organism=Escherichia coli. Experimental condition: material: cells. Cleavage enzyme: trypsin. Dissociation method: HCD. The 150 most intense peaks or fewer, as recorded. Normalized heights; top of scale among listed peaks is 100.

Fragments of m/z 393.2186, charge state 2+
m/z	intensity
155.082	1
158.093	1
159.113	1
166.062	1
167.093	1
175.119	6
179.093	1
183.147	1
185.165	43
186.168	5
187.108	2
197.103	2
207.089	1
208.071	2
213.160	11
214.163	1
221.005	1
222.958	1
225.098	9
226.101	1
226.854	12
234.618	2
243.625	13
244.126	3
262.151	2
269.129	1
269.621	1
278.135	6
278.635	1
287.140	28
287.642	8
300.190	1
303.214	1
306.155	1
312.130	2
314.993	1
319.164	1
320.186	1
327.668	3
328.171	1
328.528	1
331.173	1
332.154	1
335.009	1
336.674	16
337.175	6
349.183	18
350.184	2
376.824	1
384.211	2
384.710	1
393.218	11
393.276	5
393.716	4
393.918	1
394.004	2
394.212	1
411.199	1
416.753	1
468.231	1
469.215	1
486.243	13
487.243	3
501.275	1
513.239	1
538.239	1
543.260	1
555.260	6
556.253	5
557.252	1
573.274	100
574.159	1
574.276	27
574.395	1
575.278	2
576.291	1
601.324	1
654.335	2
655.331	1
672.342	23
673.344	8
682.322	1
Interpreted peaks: 158.093 (y1-17), 159.113 (internal-VS-28), 175.119 (y1), 185.165 (a2), 186.168 (a2+i), 187.108 (internal-VS), 197.103 (internal-SH-28), 207.089 (internal-SH-18), 213.160 (b2), 214.163 (b2+i), 225.098 (internal-SH), 226.101 (internal-SH+i), 234.618 (y4-18^2), 243.625 (y4^2), 244.126 (y4^2+i), 262.151 (y2), 278.135 (y5-18^2), 278.635 (y5-18^2+i), 287.140 (y5^2), 287.642 (y5^2+i), 300.190 (b3), 312.130 (internal-SHS), 327.668 (y6-18^2), 328.171 (y6-18^2+i), 331.173 (y3-18), 332.154 (y3-17), 336.674 (y6^2), 337.175 (y6^2+i), 349.183 (y3), 350.184 (y3+i), 384.211 (precursor-18^2), 384.710 (precursor-18^2+i), 393.218 (precursor^2), 393.716 (precursor^2+i), 411.199 (internal-VSHS), 468.231 (y4-18), 469.215 (y4-17), 486.243 (y4), 487.243 (y4+i), 555.260 (y5-18), 556.253 (y5-17), 557.252 (y5-17+i), 573.274 (y5), 574.276 (y5+i), 575.278 (y5+2i), 654.335 (y6-18), 672.342 (y6), 673.344 (y6+i)
What it could be:
#1 IVSHSSR - 99%
PTMs: none; Elemental formula: C32H56N12O11; Precursor error: +4.4 ppm; Protein: PEP-dependent dihydroxyacetone kinase, phosphoryl donor subunit DhaM (dhaM, P37349); Taxon: Escherichia coli; Peptide ends: one end was not made by the enzyme